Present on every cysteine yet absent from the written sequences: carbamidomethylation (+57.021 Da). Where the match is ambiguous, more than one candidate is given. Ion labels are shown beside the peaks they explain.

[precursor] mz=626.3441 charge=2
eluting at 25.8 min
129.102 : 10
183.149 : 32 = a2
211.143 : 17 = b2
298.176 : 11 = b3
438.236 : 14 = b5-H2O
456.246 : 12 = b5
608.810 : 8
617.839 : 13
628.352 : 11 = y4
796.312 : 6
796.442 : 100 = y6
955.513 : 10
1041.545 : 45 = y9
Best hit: PLSGTPAPNK[GG]R (good)
Modifications: a diglycine remnant of ubiquitin on K10
Molecular formula: C53H90N18O17
Intensity explained: 84%
Protein's organism: Mus musculus
Precursor neutral mass: 1250.674 Da
Order not fixed by the main ion series: P1-L2, G4-T5, P6-A7, P8-R11

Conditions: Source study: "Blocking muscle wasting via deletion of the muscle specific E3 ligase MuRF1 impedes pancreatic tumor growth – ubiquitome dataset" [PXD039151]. Species sampled: Mus musculus. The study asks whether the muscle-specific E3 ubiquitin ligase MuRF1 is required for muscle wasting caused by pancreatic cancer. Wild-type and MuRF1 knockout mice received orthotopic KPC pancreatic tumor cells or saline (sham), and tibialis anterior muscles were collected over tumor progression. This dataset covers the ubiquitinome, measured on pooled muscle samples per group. Recorded for this sample: material: tibialis anterior muscle (pooled); extract: diGly (K-ε-GG) ubiquitin remnant peptide enrichment. The proteins were cleaved with trypsin. The instrument was Orbitrap Fusion Lumos, and the fragmentation method was HCD.